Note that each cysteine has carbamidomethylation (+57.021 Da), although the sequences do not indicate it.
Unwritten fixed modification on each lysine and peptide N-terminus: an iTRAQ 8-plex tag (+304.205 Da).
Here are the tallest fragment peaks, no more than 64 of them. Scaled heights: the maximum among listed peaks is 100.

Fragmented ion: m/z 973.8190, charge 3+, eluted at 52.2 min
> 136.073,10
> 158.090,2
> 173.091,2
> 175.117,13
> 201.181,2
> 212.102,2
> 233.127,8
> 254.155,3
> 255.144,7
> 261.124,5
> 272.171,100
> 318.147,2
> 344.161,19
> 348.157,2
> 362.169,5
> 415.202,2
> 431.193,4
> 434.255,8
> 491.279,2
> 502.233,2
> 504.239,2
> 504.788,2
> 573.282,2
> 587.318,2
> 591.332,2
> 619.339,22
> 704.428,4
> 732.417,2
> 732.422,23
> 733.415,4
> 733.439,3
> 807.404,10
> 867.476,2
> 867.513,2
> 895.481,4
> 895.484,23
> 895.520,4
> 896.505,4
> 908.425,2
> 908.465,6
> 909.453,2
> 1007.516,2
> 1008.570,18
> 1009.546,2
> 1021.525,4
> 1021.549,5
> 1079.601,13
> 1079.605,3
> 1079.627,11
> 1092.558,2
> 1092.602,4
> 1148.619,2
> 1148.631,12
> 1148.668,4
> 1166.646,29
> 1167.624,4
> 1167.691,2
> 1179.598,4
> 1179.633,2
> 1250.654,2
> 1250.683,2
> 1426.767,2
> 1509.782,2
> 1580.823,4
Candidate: EGQIYLASPYTAAASALTGYVTDPR
Assignment confidence: 99%
Other contenders: n/a
Formula: C124[13C]7H203N32[15N]O42
Monoisotopic mass: 2918.4969 Da
Precursor error: -21.1 ppm
Bonds covered: 18 of 24
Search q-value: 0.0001
Protein: Aconitase/3-isopropylmalate dehydratase large subunit alpha/beta/alpha domain-containing protein (Ahy_A08g041269, A0A445C252)
Protein positions: 509-533
Organism: Arachis hypogaea
Residues the ladder does not order: P9-Y10, T11-A13, G19-Y20, V21-D23
Peaks accounted for: [(175.12, "y1"), (272.17, "y2"), (587.32, "y5"), (807.40, "y7"), (908.47, "y8"), (1021.53, "y9"), (1092.56, "y10"), (1179.60, "y11"), (1250.65, "y12"), (434.26, "b1"), (491.28, "b2"), (619.34, "b3"), (732.42, "b4"), (895.48, "b5"), (1008.57, "b6"), (1079.61, "b7"), (1166.65, "b8"), (1426.77, "b10"), (158.09, "y1-NH3"), (255.14, "y2-NH3"), (1148.63, "b8-H2O"), (1509.78, "b11-H2O"), (1580.82, "b12-H2O"), (591.33, "a3"), (704.43, "a4"), (173.09, "int. TA"), (233.13, "int. PY-CO"), (261.12, "int. PY"), (344.16, "int. PYT-H2O"), (348.16, "int. SPY"), (362.17, "int. PYT"), (136.07, "immonium Y")]

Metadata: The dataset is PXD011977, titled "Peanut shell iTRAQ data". Organism: Arachis hypogaea. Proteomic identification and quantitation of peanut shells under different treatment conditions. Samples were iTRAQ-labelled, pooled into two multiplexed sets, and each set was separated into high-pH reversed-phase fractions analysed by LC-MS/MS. The sample: run type: fraction series; material: shell; extract: high-pH reversed-phase peptide fraction; itraq channels: mixed treatment conditions. Digestion: trypsin. Data were collected on TripleTOF 5600.